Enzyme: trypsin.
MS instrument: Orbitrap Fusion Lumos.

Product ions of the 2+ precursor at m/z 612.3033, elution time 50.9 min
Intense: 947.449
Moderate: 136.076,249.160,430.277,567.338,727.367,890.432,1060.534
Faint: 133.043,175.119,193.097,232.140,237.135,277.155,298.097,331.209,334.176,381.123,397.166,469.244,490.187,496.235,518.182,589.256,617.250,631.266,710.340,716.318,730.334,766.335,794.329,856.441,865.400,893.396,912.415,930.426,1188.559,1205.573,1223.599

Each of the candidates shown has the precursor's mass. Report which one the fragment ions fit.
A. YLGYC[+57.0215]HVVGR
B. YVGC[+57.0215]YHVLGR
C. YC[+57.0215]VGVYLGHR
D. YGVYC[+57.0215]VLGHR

Answer A: YLGYC[+57.0215]HVVGR.

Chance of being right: 0.99
What each peak is:
- 133.043: immonium C(cam)
- 136.076: immonium Y
- 175.119: y1
- 232.140: y2
- 237.135: int HV
- 249.160: a2
- 277.155: b2
- 298.097: int C[+57.0215]H
- 331.209: y3
- 334.176: b3
- 381.123: int GYC[+57.0215]
- 397.166: int C[+57.0215]HV
- 430.277: y4
- 496.235: int C[+57.0215]HVV
- 518.182: int GYC[+57.0215]H
- 567.338: y5
- 710.340: y6-NH3
- 727.367: y6
- 766.335: a6
- 794.329: b6
- 865.400: a7
- 890.432: y7
- 893.396: b7
- 930.426: y8-NH3
- 947.449: y8
- 1060.534: y9
- 1223.599: precursor